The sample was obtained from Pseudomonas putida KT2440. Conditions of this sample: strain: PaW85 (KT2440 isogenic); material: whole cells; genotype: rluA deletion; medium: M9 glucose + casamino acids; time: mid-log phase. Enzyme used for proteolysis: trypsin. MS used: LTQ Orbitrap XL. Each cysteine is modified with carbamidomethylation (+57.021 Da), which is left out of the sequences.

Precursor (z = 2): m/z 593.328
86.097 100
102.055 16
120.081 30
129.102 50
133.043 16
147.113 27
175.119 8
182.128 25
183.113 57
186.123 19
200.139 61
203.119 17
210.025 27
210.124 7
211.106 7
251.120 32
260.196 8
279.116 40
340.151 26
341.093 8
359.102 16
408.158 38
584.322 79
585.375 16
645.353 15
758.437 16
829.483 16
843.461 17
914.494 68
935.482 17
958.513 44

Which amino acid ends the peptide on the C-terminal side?
The residue is lysine (K).

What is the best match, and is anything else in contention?
QVEALQQELK
Posterior probability: 99%
Alternatives: n/a

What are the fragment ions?
mz,ion
86.097,imm(L/I)
584.322,precursor-18^2+
200.139,a2
129.102,y1-18
958.513,y8
147.113,y1
340.151,b3-17
102.055,imm(E)
758.437,y6
829.483,y7
645.353,y5
260.196,y2
210.124,b2-18
211.106,b2-17

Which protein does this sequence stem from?
Peptidase, M23/M37 family (PP_5057, Q88CX3), residues 70 to 79.

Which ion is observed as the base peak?
m/z 86.097 is due to imm(L/I), that is, the immonium ion of leucine or isoleucine.

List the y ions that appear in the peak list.
y1, y2, y5, y6, y7 and y8.